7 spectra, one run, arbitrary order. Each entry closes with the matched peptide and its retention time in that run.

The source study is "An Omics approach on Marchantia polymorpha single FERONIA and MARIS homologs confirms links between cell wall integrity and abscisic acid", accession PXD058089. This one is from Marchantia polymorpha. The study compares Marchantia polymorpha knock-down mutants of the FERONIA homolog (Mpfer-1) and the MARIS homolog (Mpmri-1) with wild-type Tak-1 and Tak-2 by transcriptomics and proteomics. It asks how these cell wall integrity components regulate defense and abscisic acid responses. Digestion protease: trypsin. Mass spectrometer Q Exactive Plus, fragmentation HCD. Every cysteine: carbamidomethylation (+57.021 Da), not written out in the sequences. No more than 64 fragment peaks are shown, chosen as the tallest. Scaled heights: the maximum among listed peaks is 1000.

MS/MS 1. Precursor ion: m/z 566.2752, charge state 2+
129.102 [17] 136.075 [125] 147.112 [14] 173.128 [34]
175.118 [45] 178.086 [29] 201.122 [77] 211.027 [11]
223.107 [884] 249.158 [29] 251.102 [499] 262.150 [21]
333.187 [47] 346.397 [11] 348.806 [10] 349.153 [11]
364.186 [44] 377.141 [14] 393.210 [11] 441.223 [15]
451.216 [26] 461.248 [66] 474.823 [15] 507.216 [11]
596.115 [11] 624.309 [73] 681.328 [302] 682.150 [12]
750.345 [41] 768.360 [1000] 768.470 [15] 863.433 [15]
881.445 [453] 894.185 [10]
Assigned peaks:
175.118 y1
262.150 y2
333.187 y3
461.248 y4
624.309 y5
681.328 y6
768.360 y7
881.445 y8
441.223 y8^2
251.102 b2
364.186 b3
451.216 b4
750.345 y7-18
863.433 y8-18
223.107 a2
173.128 int IS-28
201.122 int IS
136.075 immonium Y
Candidate: SYISGYQASR (confidence 0.99)
tR = 39.9 min

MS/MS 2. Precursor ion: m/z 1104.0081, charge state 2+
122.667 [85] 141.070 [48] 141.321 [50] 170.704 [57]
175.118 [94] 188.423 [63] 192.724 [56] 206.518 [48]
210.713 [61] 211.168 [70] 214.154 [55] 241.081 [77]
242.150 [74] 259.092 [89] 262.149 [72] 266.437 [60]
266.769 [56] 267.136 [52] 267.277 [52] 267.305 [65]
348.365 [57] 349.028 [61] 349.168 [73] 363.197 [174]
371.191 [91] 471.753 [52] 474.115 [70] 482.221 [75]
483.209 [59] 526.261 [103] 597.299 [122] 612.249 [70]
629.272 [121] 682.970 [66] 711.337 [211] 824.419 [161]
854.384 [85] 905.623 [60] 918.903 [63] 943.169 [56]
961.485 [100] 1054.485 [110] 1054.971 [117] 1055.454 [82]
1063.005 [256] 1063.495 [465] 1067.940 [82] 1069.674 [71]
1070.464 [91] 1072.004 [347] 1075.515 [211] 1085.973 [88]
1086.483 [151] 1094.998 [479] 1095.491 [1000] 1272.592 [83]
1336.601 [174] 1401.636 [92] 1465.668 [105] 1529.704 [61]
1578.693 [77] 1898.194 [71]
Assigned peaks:
175.118 y1
262.149 y2
363.197 y3
526.261 y4
597.299 y5
711.337 y6
824.419 y7
961.485 y8
1075.515 y10
1336.601 y12
1465.668 y13
854.384 y15^2
918.903 y16^2
242.150 b2
371.191 b3
629.272 b5
1401.636 y13-64
482.221 b4-18
483.209 b4-17
612.249 b5-17
214.154 a2
1072.004 precursor-64^2
1094.998 precursor-18^2
1095.491 precursor-17^2
241.081 int EE-18
259.092 int EE
Candidate: QLEEEIENM[+15.9949]GGHLNAYTSR (confidence 0.99)
tR = 65.9 min

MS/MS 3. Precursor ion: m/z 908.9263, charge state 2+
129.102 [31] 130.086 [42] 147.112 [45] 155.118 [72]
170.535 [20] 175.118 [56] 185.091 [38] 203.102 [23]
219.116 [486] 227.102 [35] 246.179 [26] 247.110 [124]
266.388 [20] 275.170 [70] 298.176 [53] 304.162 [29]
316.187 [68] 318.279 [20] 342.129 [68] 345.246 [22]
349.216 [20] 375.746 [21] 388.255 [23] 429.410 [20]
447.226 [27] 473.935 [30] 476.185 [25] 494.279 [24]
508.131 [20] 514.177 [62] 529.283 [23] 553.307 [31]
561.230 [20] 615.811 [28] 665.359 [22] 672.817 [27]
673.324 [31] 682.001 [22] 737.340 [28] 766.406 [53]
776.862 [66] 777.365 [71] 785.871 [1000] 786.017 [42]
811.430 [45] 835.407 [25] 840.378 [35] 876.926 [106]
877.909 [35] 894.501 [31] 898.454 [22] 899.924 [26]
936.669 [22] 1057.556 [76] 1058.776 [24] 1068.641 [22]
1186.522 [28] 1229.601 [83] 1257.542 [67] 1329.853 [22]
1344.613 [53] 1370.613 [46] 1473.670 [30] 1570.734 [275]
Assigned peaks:
175.118 y1
304.162 y2
665.359 y5
766.406 y6
894.501 y7
1057.556 y8
529.283 y8^2
1229.601 y10
672.817 y11^2
1473.670 y12
737.340 y12^2
1570.734 y13
785.871 y13^2
835.407 y14^2
247.110 b2
776.862 y13-18^2
777.365 y13-17^2
219.116 a2
876.926 precursor-64^2
899.924 precursor-18^2
185.091 int TT-18
203.102 int TT
227.102 int PE
342.129 int PED
514.177 int PEDGD
673.324 y11^2 isotope
Candidate: M[+15.9949]VPEDGDYKTTFIER (confidence 0.99)
tR = 58.2 min

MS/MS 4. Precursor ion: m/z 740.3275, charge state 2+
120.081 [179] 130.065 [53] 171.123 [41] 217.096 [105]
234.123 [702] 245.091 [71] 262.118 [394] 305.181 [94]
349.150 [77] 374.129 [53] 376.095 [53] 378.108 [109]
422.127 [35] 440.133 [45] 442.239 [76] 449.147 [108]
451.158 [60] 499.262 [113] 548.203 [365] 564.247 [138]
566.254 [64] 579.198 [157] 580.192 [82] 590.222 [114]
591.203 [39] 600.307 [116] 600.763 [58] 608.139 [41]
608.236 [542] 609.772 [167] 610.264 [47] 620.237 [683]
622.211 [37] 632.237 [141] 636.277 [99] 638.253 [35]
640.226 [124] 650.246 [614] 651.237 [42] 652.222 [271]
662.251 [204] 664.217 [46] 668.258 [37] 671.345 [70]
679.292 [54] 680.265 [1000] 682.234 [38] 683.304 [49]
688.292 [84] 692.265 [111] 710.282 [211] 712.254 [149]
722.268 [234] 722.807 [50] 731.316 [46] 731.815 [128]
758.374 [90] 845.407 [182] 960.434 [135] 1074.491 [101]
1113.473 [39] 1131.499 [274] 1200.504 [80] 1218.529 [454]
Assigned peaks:
305.181 y3
442.239 y4
499.262 y5
600.307 y6
671.345 y7
758.374 y8
845.407 y9
960.434 y10
1074.491 y11
1131.499 y12
566.254 y12^2
1218.529 y13
609.772 y13^2
683.304 y14^2
262.118 b2
349.150 b3
722.268 b7
600.763 y13-18^2
245.091 b2-17
608.236 b13-17^2
234.123 a2
731.316 precursor-18^2
731.815 precursor-17^2
374.129 int SGND
120.081 immonium F
Candidate: NFSGNDSSATGHGTK (confidence 0.99)
tR = 11.4 min

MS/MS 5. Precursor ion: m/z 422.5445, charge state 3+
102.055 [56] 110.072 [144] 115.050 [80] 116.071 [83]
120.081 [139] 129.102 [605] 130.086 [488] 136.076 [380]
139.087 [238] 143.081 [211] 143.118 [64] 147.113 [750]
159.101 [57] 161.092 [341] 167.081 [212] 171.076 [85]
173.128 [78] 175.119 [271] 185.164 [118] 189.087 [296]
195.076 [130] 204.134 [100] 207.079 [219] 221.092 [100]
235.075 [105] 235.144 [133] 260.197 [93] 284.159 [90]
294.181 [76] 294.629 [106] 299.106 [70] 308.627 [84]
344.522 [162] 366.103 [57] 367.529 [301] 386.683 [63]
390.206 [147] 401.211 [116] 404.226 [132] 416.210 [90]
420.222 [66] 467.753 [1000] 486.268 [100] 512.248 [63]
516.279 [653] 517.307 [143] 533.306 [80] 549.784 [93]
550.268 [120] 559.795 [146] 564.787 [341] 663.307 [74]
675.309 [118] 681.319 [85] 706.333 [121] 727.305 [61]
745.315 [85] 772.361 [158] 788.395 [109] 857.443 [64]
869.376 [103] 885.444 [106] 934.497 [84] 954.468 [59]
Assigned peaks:
147.113 y1
260.197 y2
934.497 y7
467.753 y7^2
516.279 y8^2
344.522 y8^3
559.795 y9^2
235.075 b2
129.102 y1-18
130.086 y1-17
171.076 b2-64
207.079 a2
401.211 precursor-64^3
512.248 int PREE
675.309 int PREEY
772.361 int PPREEY
788.395 int PREEYI
102.055 immonium E
136.076 immonium Y
Candidate: M[+15.9949]SPPREEYIK (confidence 0.99)
tR = 28.0 min

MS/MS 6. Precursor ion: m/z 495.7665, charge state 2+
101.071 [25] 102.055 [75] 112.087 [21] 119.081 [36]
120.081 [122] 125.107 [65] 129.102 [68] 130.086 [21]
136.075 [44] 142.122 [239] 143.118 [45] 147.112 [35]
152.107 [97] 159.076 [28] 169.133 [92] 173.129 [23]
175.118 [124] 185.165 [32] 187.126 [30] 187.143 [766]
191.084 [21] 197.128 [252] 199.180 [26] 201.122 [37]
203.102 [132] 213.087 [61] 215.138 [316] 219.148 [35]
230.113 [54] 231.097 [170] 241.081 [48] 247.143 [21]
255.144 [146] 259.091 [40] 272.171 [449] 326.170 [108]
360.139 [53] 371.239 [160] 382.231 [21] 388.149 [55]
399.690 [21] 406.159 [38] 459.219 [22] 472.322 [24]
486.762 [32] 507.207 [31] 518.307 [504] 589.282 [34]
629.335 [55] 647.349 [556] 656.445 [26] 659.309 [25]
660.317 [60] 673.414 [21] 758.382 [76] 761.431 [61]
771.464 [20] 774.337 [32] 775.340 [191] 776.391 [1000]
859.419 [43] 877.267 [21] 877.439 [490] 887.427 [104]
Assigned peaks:
175.118 y1
272.171 y2
371.239 y3
518.307 y4
647.349 y5
776.391 y6
877.439 y7
215.138 b2
255.144 y2-17
629.335 y5-18
758.382 y6-18
197.128 b2-18
326.170 b3-18
187.143 a2
486.762 precursor-18^2
203.102 int TE-28
213.087 int TE-18
219.148 int FV-28
231.097 int TE
241.081 int EE-18
247.143 int FV
259.091 int EE
360.139 int TEE
388.149 int EEF-18
406.159 int EEF
507.207 int TEEF
102.055 immonium E
112.087 immonium R-17
120.081 immonium F
Candidate: LTEEFVPR (confidence 0.99)
tR = 53.8 min

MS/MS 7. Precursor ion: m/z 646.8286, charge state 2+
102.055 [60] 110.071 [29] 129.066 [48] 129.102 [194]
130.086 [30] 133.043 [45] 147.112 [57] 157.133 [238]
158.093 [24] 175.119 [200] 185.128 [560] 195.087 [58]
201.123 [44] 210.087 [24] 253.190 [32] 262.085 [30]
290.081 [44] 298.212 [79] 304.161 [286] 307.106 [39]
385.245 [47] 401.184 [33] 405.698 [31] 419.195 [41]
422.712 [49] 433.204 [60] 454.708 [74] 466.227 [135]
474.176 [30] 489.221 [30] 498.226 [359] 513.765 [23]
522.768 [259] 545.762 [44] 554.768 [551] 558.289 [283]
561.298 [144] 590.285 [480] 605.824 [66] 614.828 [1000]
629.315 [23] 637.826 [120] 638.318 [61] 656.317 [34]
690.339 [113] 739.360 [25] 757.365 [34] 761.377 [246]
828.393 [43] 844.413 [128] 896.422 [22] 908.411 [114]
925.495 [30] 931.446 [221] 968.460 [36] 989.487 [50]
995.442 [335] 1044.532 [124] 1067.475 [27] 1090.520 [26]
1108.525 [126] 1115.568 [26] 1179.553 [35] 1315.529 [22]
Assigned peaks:
175.119 y1
304.161 y2
433.204 y3
561.298 y4
690.339 y5
761.377 y6
908.411 y7
454.708 y7^2
995.442 y8
498.226 y8^2
1108.525 y9
554.768 y9^2
1179.553 y10
590.285 y10^2
185.128 b2
298.212 b3
385.245 b4
989.487 b9
158.093 y1-17
844.413 y7-64
422.712 y7-64^2
931.446 y8-64
466.227 y8-64^2
489.221 y8-18^2
1044.532 y9-64
1090.520 y9-18
522.768 y9-64^2
545.762 y9-18^2
1115.568 y10-64
558.289 y10-64^2
925.495 b9-64
157.133 a2
614.828 precursor-64^2
637.826 precursor-18^2
638.318 precursor-17^2
201.123 int LS
419.195 int ALSM[+15.9949]
102.055 immonium E
Candidate: IALSM[+15.9949]AEKEER (confidence 0.99)
tR = 30.7 min